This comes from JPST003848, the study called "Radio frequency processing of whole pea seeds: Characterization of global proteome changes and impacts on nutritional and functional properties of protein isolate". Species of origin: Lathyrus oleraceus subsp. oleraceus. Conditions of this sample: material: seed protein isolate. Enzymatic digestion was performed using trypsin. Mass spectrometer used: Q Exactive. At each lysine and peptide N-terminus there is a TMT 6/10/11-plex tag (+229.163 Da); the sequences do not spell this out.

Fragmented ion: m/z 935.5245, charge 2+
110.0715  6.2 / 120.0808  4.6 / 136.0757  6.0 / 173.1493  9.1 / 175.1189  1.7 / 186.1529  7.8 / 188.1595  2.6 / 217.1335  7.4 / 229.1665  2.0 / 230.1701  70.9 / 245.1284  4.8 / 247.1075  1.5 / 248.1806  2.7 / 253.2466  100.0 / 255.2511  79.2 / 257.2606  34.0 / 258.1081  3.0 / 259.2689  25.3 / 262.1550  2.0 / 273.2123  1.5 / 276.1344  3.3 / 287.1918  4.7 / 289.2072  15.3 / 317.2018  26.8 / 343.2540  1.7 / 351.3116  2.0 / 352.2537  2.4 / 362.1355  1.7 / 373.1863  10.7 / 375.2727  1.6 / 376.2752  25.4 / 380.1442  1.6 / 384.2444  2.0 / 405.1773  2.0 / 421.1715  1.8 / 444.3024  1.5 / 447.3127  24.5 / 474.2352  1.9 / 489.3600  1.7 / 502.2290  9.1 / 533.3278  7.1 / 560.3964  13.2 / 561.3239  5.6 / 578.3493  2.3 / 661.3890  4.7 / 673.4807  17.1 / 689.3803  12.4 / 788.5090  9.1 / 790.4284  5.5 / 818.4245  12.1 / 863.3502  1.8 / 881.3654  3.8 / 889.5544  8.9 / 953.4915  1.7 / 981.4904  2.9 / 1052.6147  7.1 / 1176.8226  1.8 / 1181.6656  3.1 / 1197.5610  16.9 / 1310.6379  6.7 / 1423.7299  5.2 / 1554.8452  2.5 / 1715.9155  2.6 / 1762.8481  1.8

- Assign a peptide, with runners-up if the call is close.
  {"SPFQEYTDLLAK": "99%"}

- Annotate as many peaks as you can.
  [(120.0808, "imm. F"), (136.0757, "imm. Y"), (230.1701, "intact tag"), (289.2072, "a1"), (317.2018, "b1"), (362.1355, "YTD-18 internal"), (373.1863, "PFQ internal"), (376.2752, "y1"), (380.1442, "YTD internal"), (405.1773, "FQE internal"), (421.1715, "QEY internal"), (447.3127, "y2"), (502.2290, "PFQE internal"), (533.3278, "a3"), (560.3964, "y3"), (561.3239, "b3"), (661.3890, "a4"), (673.4807, "y4"), (689.3803, "b4"), (788.5090, "y5"), (790.4284, "a5"), (818.4245, "b5"), (889.5544, "y6"), (953.4915, "a6"), (981.4904, "b6"), (1052.6147, "y7"), (1181.6656, "y8"), (1197.5610, "b8"), (1310.6379, "b9"), (1423.7299, "b10")]

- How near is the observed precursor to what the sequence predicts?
  Error +2.9 ppm vs. calculated m/z 935.5218.

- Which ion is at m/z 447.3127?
  m/z 447.3127 is y2: the last 2 residues (AK), charge 1+.

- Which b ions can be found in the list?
  b1, b3, b4, b5, b6, b8, b9 and b10.